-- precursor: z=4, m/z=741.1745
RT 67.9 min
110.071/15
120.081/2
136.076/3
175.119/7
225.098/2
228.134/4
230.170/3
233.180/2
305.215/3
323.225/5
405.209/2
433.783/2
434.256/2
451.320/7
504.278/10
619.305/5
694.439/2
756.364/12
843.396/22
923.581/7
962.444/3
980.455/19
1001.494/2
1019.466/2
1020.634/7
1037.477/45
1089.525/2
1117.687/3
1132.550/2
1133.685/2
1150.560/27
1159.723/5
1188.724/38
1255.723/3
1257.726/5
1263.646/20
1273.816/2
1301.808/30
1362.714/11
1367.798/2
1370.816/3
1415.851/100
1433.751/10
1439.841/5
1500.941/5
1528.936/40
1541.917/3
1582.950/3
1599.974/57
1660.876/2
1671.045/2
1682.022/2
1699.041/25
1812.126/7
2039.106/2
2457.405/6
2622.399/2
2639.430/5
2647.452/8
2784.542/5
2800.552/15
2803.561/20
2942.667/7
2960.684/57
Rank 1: (tmtpro)-EK(tmtpro)GPPALNIAVLLGHSHDVTER
Reliability: 99%
Next best: none found
Modified residues: a TMTpro tag on the N-terminus and a TMTpro tag on K2; Theoretical neutral mass: 2960.6693 Da; Explained intensity: 76%; Bond coverage: 20 of 21; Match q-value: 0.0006; Cleavage: one end was not made by the enzyme; Residues whose order the peaks leave open: T20-E21
Ions assigned:
mz,ion
110.071,imm H
175.119,y1
225.098,int. HS
228.134,int. LN
305.215,intact tag
405.209,y3
433.783,b2(2+)
434.256,b1
504.278,y4
619.305,y5
756.364,y6
843.396,y7
923.581,b3
962.444,y8-H2O
980.455,y8
1019.466,y9-H2O
1020.634,b4
1037.477,y9
1117.687,b5
1132.550,y10-H2O
1150.560,y10
1188.724,b6
1255.723,y21-H2O(2+)
1263.646,y11
1273.816,a7
1301.808,b7
1362.714,y12
1415.851,b8
1433.751,y13
1500.941,a9
1528.936,b9
1582.950,b10-NH3
1599.974,b10
1660.876,y15
1671.045,a11
1682.022,b11-NH3
1699.041,b11
1812.126,b12
2039.106,y19

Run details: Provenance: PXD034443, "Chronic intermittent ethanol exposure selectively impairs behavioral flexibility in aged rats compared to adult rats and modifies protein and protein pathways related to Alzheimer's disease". Sample: Rattus norvegicus. Sample conditions: material: hippocampus; time: aged (70 weeks old at start); tmt mix: ethanol gavage and water gavage rats; fraction: 13. Proteolysis: trypsin. Spectra from Q Exactive HF.